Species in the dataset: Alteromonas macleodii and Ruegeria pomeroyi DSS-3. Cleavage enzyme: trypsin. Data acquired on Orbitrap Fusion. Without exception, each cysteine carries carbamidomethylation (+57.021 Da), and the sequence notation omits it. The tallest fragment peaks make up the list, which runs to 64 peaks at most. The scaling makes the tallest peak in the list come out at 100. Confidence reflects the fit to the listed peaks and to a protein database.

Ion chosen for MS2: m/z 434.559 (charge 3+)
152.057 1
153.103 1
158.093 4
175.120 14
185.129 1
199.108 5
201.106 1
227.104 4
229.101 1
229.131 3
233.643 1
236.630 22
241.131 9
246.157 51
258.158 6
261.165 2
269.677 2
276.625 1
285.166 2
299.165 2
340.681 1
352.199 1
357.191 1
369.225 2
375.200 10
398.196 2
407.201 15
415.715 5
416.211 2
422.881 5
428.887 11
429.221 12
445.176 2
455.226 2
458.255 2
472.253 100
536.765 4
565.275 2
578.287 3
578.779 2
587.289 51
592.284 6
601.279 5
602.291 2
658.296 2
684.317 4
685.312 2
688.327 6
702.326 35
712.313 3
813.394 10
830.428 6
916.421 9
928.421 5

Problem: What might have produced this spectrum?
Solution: KTRPMTDPEAR (99%)

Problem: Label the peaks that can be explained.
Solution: y1 175.120, y2 246.157, y3 375.200, y4 472.253, y4^2+ 236.630, y6 688.327, y8 916.421, y9^2+ 536.765, b7 830.428, b7^2+ 415.715, y1-NH3 158.093, y2-NH3 229.131, y3-H2O 357.191, y4-NH3 455.226, y10-H2O^2+ 578.287, y10-NH3^2+ 578.779, b3-NH3 369.225, b4-NH3^2+ 233.643, b5-NH3^2+ 299.165, b7-NH3 813.394, b7-NH3^2+ 407.201, prec-NH3^3+ 428.887, int PE-CO 199.108, int PM-CO 201.106, int PE 227.104, int PM 229.101, int TR 258.158, int PMTD 445.176, prec-NH3^3+ isotope 429.221